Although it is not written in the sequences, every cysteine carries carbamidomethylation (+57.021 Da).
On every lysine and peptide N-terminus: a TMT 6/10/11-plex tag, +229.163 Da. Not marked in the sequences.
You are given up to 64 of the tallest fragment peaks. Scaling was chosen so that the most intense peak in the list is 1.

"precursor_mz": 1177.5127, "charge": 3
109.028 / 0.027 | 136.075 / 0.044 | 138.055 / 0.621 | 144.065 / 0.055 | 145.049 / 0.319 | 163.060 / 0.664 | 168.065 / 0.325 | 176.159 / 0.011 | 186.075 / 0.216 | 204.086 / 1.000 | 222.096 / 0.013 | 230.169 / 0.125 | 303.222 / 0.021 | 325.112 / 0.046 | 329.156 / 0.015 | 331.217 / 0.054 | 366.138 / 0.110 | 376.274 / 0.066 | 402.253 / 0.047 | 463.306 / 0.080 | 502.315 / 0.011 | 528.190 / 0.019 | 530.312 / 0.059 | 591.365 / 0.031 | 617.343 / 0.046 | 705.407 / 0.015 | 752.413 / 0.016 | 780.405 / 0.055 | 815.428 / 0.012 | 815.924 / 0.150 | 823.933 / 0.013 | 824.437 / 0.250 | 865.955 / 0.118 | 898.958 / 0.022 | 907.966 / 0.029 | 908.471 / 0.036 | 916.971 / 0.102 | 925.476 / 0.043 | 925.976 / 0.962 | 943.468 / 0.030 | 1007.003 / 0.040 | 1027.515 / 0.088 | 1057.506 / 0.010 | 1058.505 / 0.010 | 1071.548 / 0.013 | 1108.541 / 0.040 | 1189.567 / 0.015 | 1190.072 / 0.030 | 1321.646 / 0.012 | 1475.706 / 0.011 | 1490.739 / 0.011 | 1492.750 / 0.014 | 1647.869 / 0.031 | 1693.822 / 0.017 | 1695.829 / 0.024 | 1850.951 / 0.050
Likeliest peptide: TAQSYYNQSK plus an N-glycan near 1882 Da; its composition is open, taking the precursor as the M+1 isotope peak
Conf.: fairly high
Peak assignments:
109.028 / 0.027 none | 136.075 / 0.044 immonium Y | 138.055 / 0.621 HexNAc fragment | 144.065 / 0.055 HexNAc fragment | 145.049 / 0.319 none | 163.060 / 0.664 none | 168.065 / 0.325 HexNAc-2H2O | 176.159 / 0.011 none | 186.075 / 0.216 HexNAc-H2O | 204.086 / 1.000 HexNAc | 222.096 / 0.013 none | 230.169 / 0.125 intact tag | 303.222 / 0.021 a(1) | 325.112 / 0.046 none | 329.156 / 0.015 none | 331.217 / 0.054 b(1) | 366.138 / 0.110 HexHexNAc | 376.274 / 0.066 y(1) | 402.253 / 0.047 b(2) | 463.306 / 0.080 y(2) | 502.315 / 0.011 a(3) | 528.190 / 0.019 Hex2HexNAc | 530.312 / 0.059 b(3) | 591.365 / 0.031 y(3) | 617.343 / 0.046 b(4) | 705.407 / 0.015 y(4) | 752.413 / 0.016 a(5) | 780.405 / 0.055 b(5) | 815.428 / 0.012 none | 815.924 / 0.150 none | 823.933 / 0.013 none | 824.437 / 0.250 Y0 2+ | 865.955 / 0.118 none | 898.958 / 0.022 none | 907.966 / 0.029 none | 908.471 / 0.036 none | 916.971 / 0.102 none | 925.476 / 0.043 none | 925.976 / 0.962 Y1 2+ | 943.468 / 0.030 b(6) | 1007.003 / 0.040 none | 1027.515 / 0.088 Y2 2+ | 1057.506 / 0.010 b(7) | 1058.505 / 0.010 b(7) iso1 | 1071.548 / 0.013 none | 1108.541 / 0.040 Y3 2+ | 1189.567 / 0.015 Y4 2+ | 1190.072 / 0.030 Y4 2+ iso1 | 1321.646 / 0.012 none | 1475.706 / 0.011 none | 1490.739 / 0.011 none | 1492.750 / 0.014 none | 1647.869 / 0.031 Y0 | 1693.822 / 0.017 none | 1695.829 / 0.024 none | 1850.951 / 0.050 Y1

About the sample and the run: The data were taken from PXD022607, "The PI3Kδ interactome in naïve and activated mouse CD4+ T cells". The sample was prepared from Mus musculus. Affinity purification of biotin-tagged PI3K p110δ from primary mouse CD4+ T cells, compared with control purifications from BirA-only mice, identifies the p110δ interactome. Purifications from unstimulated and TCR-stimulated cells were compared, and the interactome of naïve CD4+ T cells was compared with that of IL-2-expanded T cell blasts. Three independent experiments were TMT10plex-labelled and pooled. Recorded for this sample: material: CD4+ T cell blasts; extract: streptavidin affinity purification; mixed: p110δ-AviTag vs control pull-down, unstimulated vs TCR-stimulated. Peptides were produced with trypsin as the protease. The instrument was Q Exactive Plus, and the fragmentation method was HCD.